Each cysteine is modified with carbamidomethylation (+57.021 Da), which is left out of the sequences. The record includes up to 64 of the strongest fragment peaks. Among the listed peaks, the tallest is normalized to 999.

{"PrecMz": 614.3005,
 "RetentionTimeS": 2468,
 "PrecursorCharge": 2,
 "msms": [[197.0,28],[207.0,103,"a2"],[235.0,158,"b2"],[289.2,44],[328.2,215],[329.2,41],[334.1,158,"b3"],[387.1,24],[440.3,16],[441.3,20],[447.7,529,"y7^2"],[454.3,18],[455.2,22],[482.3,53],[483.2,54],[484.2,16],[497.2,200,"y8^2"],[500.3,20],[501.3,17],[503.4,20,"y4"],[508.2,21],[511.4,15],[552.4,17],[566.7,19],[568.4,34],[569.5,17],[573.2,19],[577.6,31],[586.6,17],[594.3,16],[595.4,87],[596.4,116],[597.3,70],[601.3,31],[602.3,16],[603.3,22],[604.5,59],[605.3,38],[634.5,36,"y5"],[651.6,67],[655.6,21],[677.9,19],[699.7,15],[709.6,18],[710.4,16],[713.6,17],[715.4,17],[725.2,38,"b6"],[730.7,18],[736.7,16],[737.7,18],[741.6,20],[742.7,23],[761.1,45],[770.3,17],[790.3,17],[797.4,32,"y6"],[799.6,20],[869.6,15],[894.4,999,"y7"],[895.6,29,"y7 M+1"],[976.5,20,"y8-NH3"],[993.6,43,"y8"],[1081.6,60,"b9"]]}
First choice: SFVPYMDKIQ (0.90)
Mods: none
Calculated monoisotopic mass: 1226.6005 Da
Error: -11.5 ppm
Matched intensity: 60%
Bonds covered: 6 of 9
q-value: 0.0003
Protein: ATP synthase gamma chain (atpG, P37810)
Residues: 41-50
Taxon: Bacillus subtilis
Neutral mass: 1226.586 Da
Cleavage: one end was not made by the enzyme
Order not fixed by the main ion series: S1-F2, D7-I9

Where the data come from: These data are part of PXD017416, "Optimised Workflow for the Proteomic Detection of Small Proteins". The specimen is from Bacillus subtilis subsp. subtilis str. 168. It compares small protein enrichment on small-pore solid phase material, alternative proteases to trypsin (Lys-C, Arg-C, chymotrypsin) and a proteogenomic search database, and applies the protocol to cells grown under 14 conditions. Conditions of this sample: strain: 168 trp+; material: cells (intracellular proteins); extract: Arg-C digest; method: LTQ Orbitrap Elite, CID. Digestion was done with trypsin. The experiment used CID for fragmentation. Low-resolution MS/MS; allow 0.5 m/z on fragment masses.